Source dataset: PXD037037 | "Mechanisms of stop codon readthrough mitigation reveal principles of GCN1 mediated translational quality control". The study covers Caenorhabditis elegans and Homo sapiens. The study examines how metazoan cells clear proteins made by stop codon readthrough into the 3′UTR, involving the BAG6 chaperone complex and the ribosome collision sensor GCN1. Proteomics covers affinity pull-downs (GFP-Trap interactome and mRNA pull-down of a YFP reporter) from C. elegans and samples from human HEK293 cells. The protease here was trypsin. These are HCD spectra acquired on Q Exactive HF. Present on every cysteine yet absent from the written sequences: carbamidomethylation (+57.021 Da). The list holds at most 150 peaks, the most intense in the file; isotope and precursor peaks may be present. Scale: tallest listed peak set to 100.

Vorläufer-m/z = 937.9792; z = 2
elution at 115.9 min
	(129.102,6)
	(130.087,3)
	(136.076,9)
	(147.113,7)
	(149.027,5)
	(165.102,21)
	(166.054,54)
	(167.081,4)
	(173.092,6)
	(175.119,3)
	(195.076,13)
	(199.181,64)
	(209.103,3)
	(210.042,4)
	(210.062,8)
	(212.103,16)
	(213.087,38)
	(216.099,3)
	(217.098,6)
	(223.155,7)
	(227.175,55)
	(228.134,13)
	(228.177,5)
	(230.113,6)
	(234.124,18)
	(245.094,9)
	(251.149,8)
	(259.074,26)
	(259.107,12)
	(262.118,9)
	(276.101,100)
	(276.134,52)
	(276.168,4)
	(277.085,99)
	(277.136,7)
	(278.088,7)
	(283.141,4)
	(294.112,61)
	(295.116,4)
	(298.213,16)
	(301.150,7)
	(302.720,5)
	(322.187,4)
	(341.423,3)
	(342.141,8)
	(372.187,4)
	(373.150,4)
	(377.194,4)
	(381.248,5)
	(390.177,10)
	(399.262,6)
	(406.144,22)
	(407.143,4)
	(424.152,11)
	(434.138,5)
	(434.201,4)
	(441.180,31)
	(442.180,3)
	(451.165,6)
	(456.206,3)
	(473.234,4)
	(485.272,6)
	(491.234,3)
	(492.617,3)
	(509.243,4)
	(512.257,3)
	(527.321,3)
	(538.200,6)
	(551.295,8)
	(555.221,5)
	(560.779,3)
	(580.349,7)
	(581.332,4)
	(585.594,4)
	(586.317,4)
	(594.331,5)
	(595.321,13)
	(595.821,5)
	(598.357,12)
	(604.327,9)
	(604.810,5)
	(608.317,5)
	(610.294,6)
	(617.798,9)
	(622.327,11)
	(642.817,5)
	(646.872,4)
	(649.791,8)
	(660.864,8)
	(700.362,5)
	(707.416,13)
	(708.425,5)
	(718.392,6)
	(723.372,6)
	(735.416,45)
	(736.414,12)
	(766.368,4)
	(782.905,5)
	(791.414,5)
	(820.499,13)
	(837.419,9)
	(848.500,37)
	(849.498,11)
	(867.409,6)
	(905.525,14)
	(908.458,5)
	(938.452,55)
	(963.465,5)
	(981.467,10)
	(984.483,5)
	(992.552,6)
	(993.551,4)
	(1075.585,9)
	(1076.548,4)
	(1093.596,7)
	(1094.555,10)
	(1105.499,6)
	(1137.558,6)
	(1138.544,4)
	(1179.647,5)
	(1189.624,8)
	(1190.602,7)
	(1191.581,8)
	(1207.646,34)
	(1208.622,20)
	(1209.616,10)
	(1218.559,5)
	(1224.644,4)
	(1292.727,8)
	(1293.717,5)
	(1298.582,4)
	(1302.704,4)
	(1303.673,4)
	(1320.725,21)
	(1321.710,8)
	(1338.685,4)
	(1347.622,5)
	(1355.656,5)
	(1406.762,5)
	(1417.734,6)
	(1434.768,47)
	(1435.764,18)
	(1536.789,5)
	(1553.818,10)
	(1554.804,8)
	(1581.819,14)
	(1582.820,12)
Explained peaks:
| m/z | ion |
|---|---|
| 166.054 | y1+ |
| 173.092 | int. AT |
| 199.181 | a2+ |
| 209.103 | int. AH |
| 216.099 | int. TN |
| 223.155 | int. HL-CO |
| 227.175 | b2+ |
| 228.134 | int. NL |
| 228.177 | b2+ M+1 |
| 230.113 | y2-CH4SO+ |
| 234.124 | int. NF-CO |
| 251.149 | int. HL |
| 262.118 | int. NF |
| 276.101 | y2-H2O+ |
| 276.134 | int. FQ |
| 277.085 | y2-NH3+ |
| 277.136 | int. FQ M+1 |
| 278.088 | y2-NH3+ M+1 |
| 283.141 | int. ATQ-H2O |
| 294.112 | y2+ |
| 295.116 | y2+ M+1 |
| 298.213 | b3+ |
| 301.150 | int. ATQ |
| 322.187 | int. AHL |
| 372.187 | int. ATQA |
| 381.248 | b4-H2O+ |
| 390.177 | int. NFQ |
| 399.262 | b4+ |
| 424.152 | y3-NH3+ |
| 441.180 | y3+ |
| 442.180 | y3+ M+1 |
| 527.321 | b5+ |
| 538.200 | y4-NH3+ |
| 555.221 | y4+ |
| 580.349 | b6-H2O+ |
| 581.332 | b6-NH3+ |
| 595.321 | b12-H2O++ |
| 595.821 | b12-H2O++ M+1 |
| 598.357 | b6+ |
| 604.327 | b12++ |
| 660.864 | b13++ |
| 707.416 | a7+ |
| 708.425 | a7+ M+1 |
| 718.392 | b7-NH3+ |
| 735.416 | b7+ |
| 736.414 | b7+ M+1 |
| 782.905 | b15-NH3++ |
| 791.414 | b15++ |
| 820.499 | a8+ |
| 848.500 | b8+ |
| 849.498 | b8+ M+1 |
| 905.525 | b9+ |
| 992.552 | b10+ |
| 993.551 | b10+ M+1 |
| 1075.585 | b11-H2O+ |
| 1093.596 | b11+ |
| 1179.647 | a12+ |
| 1189.624 | b12-H2O+ |
| 1190.602 | b12-NH3+ |
| 1207.646 | b12+ |
| 1292.727 | a13+ |
| 1302.704 | b13-H2O+ |
| 1320.725 | b13+ |
| 1417.734 | b14-NH3+ |
| 1434.768 | b14+ |
| 1435.764 | b14+ M+1 |
| 1581.819 | b15+ |
| 1582.820 | b15+ M+1 |
Sequence: LLATQAHLGSTNLNFQM(ox)
Match confidence: high
Lower-ranked matches: nothing close
Modified residues: oxidation on M17; Error: +4.4 ppm; Explained intensity: 65%; Bonds covered: 15 of 16; Cleavage: one end was not made by the enzyme